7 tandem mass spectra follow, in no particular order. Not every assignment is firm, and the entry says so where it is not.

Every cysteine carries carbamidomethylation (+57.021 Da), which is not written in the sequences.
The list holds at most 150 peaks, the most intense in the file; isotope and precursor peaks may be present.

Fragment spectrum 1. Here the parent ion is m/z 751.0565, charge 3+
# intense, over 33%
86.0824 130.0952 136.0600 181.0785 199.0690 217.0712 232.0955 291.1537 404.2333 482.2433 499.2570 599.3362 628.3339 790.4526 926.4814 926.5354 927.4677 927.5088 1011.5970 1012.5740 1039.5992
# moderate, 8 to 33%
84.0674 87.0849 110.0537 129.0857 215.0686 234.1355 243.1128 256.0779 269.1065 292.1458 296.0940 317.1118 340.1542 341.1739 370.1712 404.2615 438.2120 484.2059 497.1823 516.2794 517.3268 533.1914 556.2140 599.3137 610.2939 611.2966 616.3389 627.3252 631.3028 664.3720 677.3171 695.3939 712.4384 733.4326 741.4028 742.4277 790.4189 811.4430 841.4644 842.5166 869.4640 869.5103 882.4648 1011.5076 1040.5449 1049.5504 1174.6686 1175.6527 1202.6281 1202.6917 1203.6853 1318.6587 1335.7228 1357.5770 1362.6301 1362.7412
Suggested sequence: DRLNQIEGIYCVGSEILGSK
Confidence: 0.90
Competing matches: none found
Cleavages seen: 8 of 19
Neutral mass: 2250.148 Da
Peak labels: 517.3268 is y5, 790.4189 is y8 +GSE, 1049.5504 is y10 +CV, 499.2570 is b4, 627.3252 is b5 +Q, 869.4640 is b7 +IE, 926.4814 is b8 +G, 1202.6281 is b10 +IY, 1362.6301 is b11 +C, 482.2433 is b4-NH3, 610.2939 is b5-NH3, 841.4644 is a7

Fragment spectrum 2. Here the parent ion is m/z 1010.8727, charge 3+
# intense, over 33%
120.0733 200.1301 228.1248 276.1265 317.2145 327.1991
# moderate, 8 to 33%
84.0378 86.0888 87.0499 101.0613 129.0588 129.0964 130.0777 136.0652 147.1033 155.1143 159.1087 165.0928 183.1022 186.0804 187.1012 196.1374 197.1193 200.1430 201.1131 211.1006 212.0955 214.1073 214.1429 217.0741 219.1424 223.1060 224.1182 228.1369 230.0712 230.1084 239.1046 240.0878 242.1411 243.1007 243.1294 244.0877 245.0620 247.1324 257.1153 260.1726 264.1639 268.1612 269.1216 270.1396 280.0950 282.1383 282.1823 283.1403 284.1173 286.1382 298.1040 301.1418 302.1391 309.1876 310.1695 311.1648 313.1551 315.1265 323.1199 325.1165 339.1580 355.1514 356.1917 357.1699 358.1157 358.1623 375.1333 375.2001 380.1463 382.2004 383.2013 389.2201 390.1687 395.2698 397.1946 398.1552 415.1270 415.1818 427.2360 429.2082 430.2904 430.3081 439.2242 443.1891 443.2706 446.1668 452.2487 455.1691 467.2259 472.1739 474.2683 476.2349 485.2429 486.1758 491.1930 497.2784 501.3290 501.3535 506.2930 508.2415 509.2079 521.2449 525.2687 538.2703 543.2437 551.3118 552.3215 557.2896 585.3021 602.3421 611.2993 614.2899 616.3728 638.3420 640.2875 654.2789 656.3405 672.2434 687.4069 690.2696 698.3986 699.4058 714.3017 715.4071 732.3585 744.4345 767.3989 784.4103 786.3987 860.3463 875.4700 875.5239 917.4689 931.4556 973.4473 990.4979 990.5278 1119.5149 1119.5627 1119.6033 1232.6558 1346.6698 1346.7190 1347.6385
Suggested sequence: NLVFQIGANATQQISVNIEDMGADALGIK
Confidence: 0.90
Competing matches: none found
Cleavages seen: 14 of 28
Neutral mass: 3029.596 Da
Peak labels: 317.2145 is y3 +GIK, 430.3081 is y4 +L, 616.3728 is y6 +DA, 687.4069 is y7 +A, 744.4345 is y8 +G, 875.4700 is y9 +M, 990.4979 is y10 +D, 1119.5149 is y11 +E, 1346.6698 is y13 +NI, 228.1369 is b2 +NL, 327.1991 is b3 +V, 474.2683 is b4 +F, 602.3421 is b5 +Q, 715.4071 is b6 +I, 309.1876 is b3-H2O, 585.3021 is b5-NH3, 698.3986 is b6-NH3, 200.1430 is a2, 356.1917 is int(IGAN), 358.1623 is int(IED), 375.1333 is int(DMGA), 389.2201 is int(FQI), 429.2082 is int(ATQQ), 699.4058 is b6-NH3 isotope

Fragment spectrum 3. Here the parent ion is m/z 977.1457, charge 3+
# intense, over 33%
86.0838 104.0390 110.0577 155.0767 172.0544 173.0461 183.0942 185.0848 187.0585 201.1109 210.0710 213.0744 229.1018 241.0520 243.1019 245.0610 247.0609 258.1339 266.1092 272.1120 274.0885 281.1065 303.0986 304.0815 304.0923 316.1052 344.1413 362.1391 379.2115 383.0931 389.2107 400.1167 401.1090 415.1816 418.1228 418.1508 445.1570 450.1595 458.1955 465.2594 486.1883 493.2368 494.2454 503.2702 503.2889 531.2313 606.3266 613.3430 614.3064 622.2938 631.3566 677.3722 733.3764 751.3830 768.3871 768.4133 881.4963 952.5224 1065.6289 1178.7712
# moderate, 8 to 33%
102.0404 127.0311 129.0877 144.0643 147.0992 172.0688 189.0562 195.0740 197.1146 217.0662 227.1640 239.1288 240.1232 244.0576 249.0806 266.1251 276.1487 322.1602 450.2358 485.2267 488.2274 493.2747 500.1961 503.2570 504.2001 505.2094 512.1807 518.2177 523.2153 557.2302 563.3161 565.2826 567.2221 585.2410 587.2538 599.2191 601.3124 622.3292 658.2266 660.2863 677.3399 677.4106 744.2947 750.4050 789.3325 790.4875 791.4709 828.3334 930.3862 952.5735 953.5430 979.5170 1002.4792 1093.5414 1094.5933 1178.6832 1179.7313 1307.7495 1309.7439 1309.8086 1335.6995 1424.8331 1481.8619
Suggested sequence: NGMDLADEVGDETTGDMLLAIHQNIEK
Confidence: 0.60
Competing matches: none found
Neutral mass: 2928.415 Da
Peak labels: 503.2889 is y4, 631.3566 is y5 +Q, 768.3871 is y6 +H, 881.4963 is y7 +I, 952.5224 is y8 +A, 1065.6289 is y9 +L, 1178.6832 is y10 +L, 1309.7439 is y11 +M, 172.0688 is b2 +NG, 531.2313 is b5 +MDL, 613.3430 is y5-H2O, 614.3064 is y5-NH3, 750.4050 is y6-H2O, 751.3830 is y6-NH3, 401.1090 is b4-NH3, 585.2410 is b6-NH3, 828.3334 is b8-H2O

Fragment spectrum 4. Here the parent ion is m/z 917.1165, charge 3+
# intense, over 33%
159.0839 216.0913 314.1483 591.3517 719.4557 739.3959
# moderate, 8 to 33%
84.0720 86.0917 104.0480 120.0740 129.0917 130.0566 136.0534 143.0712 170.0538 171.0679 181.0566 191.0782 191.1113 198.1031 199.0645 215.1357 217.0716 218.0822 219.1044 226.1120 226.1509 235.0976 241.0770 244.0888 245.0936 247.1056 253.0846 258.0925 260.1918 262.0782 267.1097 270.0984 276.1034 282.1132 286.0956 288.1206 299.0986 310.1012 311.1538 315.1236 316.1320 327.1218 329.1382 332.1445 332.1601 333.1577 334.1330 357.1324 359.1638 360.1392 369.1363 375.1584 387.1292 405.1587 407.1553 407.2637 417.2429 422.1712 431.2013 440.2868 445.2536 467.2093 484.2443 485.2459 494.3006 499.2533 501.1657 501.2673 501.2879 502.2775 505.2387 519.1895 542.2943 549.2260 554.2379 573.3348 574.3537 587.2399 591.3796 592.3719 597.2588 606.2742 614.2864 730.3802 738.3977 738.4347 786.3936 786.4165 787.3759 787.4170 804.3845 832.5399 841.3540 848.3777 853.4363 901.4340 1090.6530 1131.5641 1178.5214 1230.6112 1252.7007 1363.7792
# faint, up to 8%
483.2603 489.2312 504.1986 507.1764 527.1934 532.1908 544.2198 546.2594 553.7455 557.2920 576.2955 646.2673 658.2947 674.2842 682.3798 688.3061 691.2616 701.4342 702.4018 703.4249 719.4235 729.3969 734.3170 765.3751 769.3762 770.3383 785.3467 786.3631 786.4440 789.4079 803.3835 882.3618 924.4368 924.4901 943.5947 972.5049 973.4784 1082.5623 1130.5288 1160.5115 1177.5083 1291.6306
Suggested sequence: SMWEGASSEAFADQYEQLKPSFIK
Confidence: 0.90
Competing matches: none found
Cleavages seen: 8 of 23
Neutral mass: 2748.328 Da
Peak labels: 260.1918 is y2 +IK, 407.2637 is y3 +F, 494.3006 is y4 +S, 591.3517 is y5 +P, 719.4557 is y6 +K, 832.5399 is y7 +L, 1252.7007 is y10 +YEQ, 405.1587 is b3 +SMW, 573.3348 is y5-H2O, 701.4342 is y6-H2O, 682.3798 is y11-NH3++, 739.3959 is y12-H2O++

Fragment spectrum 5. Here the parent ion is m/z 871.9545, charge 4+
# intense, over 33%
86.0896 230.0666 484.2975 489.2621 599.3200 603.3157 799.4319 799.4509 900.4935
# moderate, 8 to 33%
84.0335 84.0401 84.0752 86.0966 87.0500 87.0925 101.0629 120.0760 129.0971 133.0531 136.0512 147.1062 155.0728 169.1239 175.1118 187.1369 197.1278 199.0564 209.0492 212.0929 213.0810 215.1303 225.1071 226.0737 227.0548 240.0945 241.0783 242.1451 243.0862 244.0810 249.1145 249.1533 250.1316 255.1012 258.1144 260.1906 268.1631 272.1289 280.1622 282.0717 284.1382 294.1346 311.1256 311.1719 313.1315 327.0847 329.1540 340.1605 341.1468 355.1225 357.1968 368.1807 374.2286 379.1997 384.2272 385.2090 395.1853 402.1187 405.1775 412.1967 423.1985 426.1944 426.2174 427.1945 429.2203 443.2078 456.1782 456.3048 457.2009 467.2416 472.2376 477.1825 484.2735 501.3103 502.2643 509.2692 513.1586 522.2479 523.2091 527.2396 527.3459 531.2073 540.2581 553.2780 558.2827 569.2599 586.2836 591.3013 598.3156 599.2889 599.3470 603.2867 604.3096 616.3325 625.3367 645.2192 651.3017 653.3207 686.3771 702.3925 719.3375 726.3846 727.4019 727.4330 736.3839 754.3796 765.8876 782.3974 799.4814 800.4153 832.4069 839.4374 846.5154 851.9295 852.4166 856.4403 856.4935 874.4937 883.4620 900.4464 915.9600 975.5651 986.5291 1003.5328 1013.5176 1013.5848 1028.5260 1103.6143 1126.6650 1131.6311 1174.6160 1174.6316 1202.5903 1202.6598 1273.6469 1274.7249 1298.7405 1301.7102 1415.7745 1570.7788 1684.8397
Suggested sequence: DRLVDKFEQAVNDGDQDQIATLLTPVNDNLK
Confidence: 0.90
Competing matches: none found
Cleavages seen: 17 of 30
Neutral mass: 3483.789 Da
Peak labels: 489.2621 is y4, 603.3157 is y5 +N, 702.3925 is y6 +V, 799.4319 is y7 +P, 900.4935 is y8 +T, 1013.5848 is y9 +L, 1126.6650 is y10 +L, 1298.7405 is y12 +AT, 484.2975 is b4, 599.3200 is b5 +D, 727.4019 is b6 +K, 874.4937 is b7 +F, 1003.5328 is b8 +E, 502.2643 is b8++, 1301.7102 is b11 +QAV, 765.8876 is b13++ +ND, 851.9295 is b15++ +GD, 915.9600 is b16++ +Q, 472.2376 is y4-NH3, 586.2836 is y5-NH3, 782.3974 is y7-NH3, 883.4620 is y8-NH3, 856.4935 is b7-H2O, 1570.7788 is b14-NH3, 1684.8397 is b15-H2O, 86.0966 is L/I immonium

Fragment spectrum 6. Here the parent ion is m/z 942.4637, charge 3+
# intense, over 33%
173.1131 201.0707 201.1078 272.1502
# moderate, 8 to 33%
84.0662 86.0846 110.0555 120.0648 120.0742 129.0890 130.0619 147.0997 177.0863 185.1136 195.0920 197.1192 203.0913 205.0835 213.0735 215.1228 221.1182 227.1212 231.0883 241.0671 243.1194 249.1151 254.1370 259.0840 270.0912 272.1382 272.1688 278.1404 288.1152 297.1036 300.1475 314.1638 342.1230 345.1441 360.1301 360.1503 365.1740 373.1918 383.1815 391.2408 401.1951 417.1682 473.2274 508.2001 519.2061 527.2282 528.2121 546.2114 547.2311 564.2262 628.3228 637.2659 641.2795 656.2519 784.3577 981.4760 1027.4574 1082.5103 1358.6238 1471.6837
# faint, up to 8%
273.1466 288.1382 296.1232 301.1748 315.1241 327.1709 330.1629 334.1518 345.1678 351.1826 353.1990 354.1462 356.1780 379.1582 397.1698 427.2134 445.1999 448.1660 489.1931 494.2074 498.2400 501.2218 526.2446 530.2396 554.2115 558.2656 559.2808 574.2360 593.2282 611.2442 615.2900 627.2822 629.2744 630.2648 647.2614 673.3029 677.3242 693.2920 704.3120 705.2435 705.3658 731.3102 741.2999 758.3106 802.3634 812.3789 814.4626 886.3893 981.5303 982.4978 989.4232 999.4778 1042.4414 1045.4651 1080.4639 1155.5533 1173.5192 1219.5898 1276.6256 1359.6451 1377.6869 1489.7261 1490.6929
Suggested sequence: SLAEIGFTEEIEETGHTFEENAIMK
Confidence: 0.60
Competing matches: none found
Neutral mass: 2824.369 Da
Peak labels: 391.2408 is y3 +IMK, 705.3658 is y6 +ENA, 981.4760 is y8 +FE, 1082.5103 is y9 +T, 1219.5898 is y10 +H, 1276.6256 is y11 +G, 401.1951 is b4, 559.2808 is y5-NH3, 1359.6451 is y12-H2O, 1045.4651 is y18-H2O++, 1173.5192 is b21-H2O++

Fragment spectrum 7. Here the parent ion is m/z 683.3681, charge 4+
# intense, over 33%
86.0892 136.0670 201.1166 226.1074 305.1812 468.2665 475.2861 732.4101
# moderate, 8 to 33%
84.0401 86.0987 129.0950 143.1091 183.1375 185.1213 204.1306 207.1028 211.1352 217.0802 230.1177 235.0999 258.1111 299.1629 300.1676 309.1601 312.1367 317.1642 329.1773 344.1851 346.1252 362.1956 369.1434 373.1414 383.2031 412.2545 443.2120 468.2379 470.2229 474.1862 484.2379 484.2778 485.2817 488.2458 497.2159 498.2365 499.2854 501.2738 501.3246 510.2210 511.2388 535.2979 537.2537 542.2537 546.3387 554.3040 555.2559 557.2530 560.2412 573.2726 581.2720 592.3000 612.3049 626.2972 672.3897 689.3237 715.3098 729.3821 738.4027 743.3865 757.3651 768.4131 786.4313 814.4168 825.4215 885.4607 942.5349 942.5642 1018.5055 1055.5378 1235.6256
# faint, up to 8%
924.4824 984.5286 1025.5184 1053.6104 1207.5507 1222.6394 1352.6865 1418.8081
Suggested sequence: GLAGLSEEQVAASVIAYEPIWAIGTGK
Confidence: 0.90
Competing matches: none found
Cleavages seen: 10 of 26
Neutral mass: 2729.443 Da
Peak labels: 204.1306 is y2 +GK, 305.1812 is y3 +T, 362.1956 is y4 +G, 475.2861 is y5 +I, 732.4101 is y7 +WA, 942.5349 is y9 +PI, 412.2545 is b5, 499.2854 is b6 +S, 757.3651 is b8 +EE, 1055.5378 is b11 +QVA, 344.1851 is y4-H2O, 86.0987 is L/I immonium

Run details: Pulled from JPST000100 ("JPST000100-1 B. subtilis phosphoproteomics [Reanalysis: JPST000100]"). Source species: Bacillus subtilis. Proteolytic enzyme: trypsin. Recorded on TripleTOF 5600.